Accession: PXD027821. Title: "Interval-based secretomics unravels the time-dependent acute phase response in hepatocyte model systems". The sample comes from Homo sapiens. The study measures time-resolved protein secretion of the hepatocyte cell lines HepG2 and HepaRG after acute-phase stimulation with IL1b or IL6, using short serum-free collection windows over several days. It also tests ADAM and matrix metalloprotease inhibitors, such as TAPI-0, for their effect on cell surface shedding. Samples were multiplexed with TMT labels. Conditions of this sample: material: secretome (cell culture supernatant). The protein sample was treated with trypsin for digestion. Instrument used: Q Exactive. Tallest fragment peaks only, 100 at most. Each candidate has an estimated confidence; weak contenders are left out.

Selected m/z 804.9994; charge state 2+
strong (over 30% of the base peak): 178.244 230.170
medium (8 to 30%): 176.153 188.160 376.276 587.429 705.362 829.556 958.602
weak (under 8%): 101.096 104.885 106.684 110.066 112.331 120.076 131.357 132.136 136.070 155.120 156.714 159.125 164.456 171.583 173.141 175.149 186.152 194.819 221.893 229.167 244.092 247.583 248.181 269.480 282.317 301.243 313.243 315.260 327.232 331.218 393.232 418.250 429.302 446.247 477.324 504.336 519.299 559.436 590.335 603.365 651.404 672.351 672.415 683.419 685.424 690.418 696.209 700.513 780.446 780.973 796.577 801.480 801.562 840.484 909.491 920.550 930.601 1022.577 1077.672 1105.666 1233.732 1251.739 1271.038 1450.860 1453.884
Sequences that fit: {"[TMT6plex]-K[TMT6plex]LEEFQK[TMT6plex]": "confident"}
Formula: C66[13C]12H128N13[15N]3O19
Mass error: -0.8 ppm
Share of listed intensity explained: 49%
From protein: Shootin-1 (SHTN1, A0MZ66)
Position in protein: 51-57
Species: Homo sapiens
Observed mass: 1607.984 Da
Order not shown by the fragments: none
Ion assignments:
| m/z | ion |
|---|---|
| 230.170 | whole tag |
| 376.276 | y1 |
| 446.247 | y5-H2O++ |
| 504.336 | y2 |
| 559.436 | a1 |
| 587.429 | b1 |
| 651.404 | y3 |
| 700.513 | b2 |
| 780.446 | y4 |
| 801.562 | a3 |
| 829.556 | b3 |
| 909.491 | y5 |
| 930.601 | a4 |
| 958.602 | b4 |
| 1022.577 | y6 |
| 1077.672 | a5 |
| 1105.666 | b5 |
| 1233.732 | b6 |